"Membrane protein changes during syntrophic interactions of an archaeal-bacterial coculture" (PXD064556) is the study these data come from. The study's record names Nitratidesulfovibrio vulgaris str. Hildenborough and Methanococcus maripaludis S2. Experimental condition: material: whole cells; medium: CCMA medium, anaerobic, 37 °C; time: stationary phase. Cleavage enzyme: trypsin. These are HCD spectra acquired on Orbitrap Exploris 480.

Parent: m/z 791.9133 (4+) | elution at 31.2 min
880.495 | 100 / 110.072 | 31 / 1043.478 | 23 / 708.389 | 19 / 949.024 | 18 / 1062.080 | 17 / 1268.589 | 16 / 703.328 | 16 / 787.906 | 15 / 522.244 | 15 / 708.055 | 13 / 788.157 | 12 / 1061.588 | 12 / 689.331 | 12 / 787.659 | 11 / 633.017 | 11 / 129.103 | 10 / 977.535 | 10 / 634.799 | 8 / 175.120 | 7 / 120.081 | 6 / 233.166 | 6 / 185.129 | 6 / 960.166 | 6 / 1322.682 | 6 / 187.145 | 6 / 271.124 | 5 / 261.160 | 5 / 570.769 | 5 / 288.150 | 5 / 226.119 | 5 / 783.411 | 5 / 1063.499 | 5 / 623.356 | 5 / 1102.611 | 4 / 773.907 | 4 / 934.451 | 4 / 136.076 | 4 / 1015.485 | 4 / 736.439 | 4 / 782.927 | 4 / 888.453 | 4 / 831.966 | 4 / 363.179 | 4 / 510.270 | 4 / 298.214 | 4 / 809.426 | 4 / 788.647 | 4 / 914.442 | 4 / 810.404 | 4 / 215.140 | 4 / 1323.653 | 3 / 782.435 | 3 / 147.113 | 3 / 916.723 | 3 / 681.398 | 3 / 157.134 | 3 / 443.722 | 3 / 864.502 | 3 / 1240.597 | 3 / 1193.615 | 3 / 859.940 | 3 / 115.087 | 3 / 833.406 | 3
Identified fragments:
175.120: y1
510.270: y4
623.356: y5
736.439: y6
864.502: y7
681.398: y11^2
782.435: y13^2
831.966: y14^2
880.495: y15^2
949.024: y16^2
633.017: y16^3
1061.588: y18^2
708.055: y18^3
288.150: b2
914.442: b8
1043.478: b9
522.244: b9^2
570.769: b10^2
1268.589: b11
634.799: b11^2
703.328: b12^2
810.404: b21^3
271.124: b2-NH3
1015.485: a9
1240.597: a11
787.659: precursor-NH3^4
187.145: internal LT-CO
215.140: internal LT
226.119: internal PQ
363.179: internal PQH
110.072: immonium H
120.081: immonium F
136.076: immonium Y
708.389: y18^3 isotope
787.906: precursor-NH3^4 isotope
788.157: precursor-NH3^4 2nd isotope
1062.080: y18^2 isotope
Best match: MRPHTGSFEPQHPVSDRELVQILTAYR
Chance of being right: 0.99
Mods: none; Molecular formula: C139H218N42O41S; Mass error: +8.1 ppm; Cleavages seen: 14 of 26; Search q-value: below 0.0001; From protein: ThiH protein (thiH, Q72AA4); Protein positions: 260-286